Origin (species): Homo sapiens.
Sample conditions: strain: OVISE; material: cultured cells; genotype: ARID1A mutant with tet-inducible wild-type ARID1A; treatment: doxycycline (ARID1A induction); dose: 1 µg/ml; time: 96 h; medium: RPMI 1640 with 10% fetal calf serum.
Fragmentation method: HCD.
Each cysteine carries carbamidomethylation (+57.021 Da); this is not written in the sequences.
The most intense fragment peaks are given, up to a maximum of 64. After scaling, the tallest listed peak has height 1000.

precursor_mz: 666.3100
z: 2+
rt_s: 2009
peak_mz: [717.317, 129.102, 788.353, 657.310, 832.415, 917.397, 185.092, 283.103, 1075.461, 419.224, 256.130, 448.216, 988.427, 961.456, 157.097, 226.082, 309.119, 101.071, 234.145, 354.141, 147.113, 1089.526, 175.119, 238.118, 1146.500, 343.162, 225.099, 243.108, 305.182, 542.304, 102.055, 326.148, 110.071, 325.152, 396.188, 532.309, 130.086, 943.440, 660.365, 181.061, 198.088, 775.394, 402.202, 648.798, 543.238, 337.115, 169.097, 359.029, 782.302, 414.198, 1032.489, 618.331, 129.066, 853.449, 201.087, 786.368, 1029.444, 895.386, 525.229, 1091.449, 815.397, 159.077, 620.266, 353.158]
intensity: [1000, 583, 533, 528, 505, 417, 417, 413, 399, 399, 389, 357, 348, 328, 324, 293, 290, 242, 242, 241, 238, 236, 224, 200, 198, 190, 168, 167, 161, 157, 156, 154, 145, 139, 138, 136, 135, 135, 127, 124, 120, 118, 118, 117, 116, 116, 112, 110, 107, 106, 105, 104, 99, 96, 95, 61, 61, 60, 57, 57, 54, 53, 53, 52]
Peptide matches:
1. QNGAEGDQINASK [firm]
Monoisotopic mass: 1330.6113 Da
Precursor error: -4.4 ppm
Cleavages seen: 11 of 12
Taxon: Homo sapiens
Neutral mass: 1330.605 Da
Order not shown by the fragments: Q1-N2
Assignments: 147.113 = y1 | 234.145 = y2 | 305.182 = y3 | 419.224 = y4 | 532.309 = y5 | 660.365 = y6 | 775.394 = y7 | 832.415 = y8 | 961.456 = y9 | 1032.489 = y10 | 1089.526 = y11 | 243.108 = b2 | 129.102 = y1-H2O | 130.086 = y1-NH3 | 402.202 = y4-NH3 | 815.397 = y8-NH3 | 943.440 = y9-H2O | 225.099 = b2-H2O | 226.082 = b2-NH3 | 283.103 = b3-NH3 | 353.158 = b4-H2O | 354.141 = b4-NH3 | 782.302 = b8-H2O | 895.386 = b9-H2O | 101.071 = a1 | 657.310 = precursor-H2O²⁺ | 414.198 = internal GDQI | 102.055 = imm. E